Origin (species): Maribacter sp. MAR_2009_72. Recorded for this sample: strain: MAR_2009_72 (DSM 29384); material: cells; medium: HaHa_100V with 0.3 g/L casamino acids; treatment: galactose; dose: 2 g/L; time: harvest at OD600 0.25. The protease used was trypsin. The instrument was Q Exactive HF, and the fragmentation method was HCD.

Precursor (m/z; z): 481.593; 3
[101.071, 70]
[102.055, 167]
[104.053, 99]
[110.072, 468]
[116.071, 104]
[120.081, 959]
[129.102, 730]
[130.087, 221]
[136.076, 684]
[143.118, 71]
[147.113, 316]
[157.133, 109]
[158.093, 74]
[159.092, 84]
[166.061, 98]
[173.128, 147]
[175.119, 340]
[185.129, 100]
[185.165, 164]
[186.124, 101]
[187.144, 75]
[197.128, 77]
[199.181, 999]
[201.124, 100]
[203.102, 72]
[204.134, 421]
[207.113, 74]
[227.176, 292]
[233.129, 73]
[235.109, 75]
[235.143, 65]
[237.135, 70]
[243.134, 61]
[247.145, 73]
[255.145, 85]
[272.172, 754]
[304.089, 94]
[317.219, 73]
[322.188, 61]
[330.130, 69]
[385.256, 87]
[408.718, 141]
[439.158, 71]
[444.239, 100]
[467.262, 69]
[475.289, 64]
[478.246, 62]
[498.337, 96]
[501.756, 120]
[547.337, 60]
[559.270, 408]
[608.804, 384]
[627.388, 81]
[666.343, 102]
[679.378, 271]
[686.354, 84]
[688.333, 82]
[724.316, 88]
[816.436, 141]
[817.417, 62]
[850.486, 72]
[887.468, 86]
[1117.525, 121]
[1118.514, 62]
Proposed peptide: LLVDDAHGFGTLGK
Estimated confidence: 0.99
PTMs: none; Elemental formula: C65H103N17O20; Calculated monoisotopic mass: 1441.7565 Da; Matched intensity: 57%; Bonds covered: 10 of 13; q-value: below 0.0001; Protein: 8-amino-7-oxononanoate synthase (CJ263_00220, A0A223V0S9); Precursor neutral mass: 1441.757 Da; Order not fixed by the main ion series: G8-F9, G10-T11
Fragment assignments:
- y1 +K, 147.113
- y2 +G, 204.134
- y3 +L, 317.219
- y5 +GT, 475.289
- y7 +GF, 679.378
- y8 +H, 816.436
- y8²⁺, 408.718
- y9 +A, 887.468
- y9²⁺, 444.239
- y10²⁺ +D, 501.756
- y11 +D, 1117.525
- y11²⁺, 559.270
- y12²⁺ +V, 608.804
- b2 +LL, 227.176
- y1-H2O, 129.102
- y1-NH3, 130.087
- y2-H2O, 186.124
- y4-NH3²⁺, 201.124
- a2, 199.181
- internal VDD, 330.130
- internal DDAH, 439.158
- immonium H, 110.072
- immonium F, 120.081